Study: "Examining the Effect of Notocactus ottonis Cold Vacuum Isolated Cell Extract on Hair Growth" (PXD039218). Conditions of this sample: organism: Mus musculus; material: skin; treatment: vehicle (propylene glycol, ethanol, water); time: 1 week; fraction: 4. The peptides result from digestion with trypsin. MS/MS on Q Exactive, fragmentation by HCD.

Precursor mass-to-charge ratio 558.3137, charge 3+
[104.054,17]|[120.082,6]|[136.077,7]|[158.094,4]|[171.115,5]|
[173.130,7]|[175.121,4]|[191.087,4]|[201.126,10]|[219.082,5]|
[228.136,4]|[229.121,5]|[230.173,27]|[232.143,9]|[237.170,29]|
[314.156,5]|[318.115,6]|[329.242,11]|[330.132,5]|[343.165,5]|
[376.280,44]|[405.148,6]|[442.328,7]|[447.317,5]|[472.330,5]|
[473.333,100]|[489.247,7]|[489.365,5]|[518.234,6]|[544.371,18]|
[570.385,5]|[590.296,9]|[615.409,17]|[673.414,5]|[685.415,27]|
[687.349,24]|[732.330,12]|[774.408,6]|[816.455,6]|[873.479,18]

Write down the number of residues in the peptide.
14 residues.

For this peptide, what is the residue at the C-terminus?
K, that is, lysine.

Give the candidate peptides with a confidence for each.
ISMADVDLNVAAPK(tmt)
Posterior probability: 0.99

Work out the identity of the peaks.
473.333 is y_2, 376.280 is y_1, 237.170 is y_2++, 230.173 is whole tag, 544.371 is y_3, 104.054 is imm. M, 615.409 is y_4, 732.330 is b_7, 201.126 is b_2, 173.130 is a_2, 318.115 is MAD internal, 405.148 is SMAD internal, 518.234 is b_5, 171.115 is VA internal, 219.082 is SM internal, 314.156 is b_3-H2O, 229.121 is DL internal, 343.165 is DLN internal, 330.132 is DVD internal, 191.087 is SM-CO internal, 228.136 is LN internal

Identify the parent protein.
AHNAK nucleoprotein (Ahnak, E9Q616, Mus musculus), residues 575 to 588.

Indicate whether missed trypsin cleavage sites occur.
Count: 0.

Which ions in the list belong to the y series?
y1, y2, y3 and y4.